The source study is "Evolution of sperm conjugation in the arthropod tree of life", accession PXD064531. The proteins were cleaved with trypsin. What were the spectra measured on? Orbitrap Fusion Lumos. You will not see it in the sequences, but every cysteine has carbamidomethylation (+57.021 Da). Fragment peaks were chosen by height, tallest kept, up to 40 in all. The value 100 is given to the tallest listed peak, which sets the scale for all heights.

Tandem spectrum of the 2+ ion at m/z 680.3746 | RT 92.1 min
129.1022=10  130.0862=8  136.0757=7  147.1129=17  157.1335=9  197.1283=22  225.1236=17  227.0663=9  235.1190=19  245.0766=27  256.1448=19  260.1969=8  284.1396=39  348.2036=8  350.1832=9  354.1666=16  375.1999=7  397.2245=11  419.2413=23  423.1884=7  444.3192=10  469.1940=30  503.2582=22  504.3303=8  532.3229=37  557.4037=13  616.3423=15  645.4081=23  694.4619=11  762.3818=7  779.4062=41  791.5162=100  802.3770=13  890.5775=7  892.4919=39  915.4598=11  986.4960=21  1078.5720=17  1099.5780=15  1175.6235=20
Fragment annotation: 147.1129 = y1, 375.1999 = y4, 503.2582 = y6, 616.3423 = y7, 779.4062 = y8, 892.4919 = y9, 1078.5720 = y10, 1175.6235 = y11, 129.1022 = y1-H2O, 130.0862 = y1-NH3, 762.3818 = y8-NH3, 157.1335 = a2, 397.2245 = int IPW, 136.0757 = Imm-Y
Peptide call: AIPWIYLGAGNGK - confident
PTMs: none
Formula: C65H98N16O16
Mass error: -0.0 ppm
Matched intensity: 31%
Measured neutral mass: 1358.735 Da
Order not shown by the fragments: A1-I2, G8-A9, G10-G12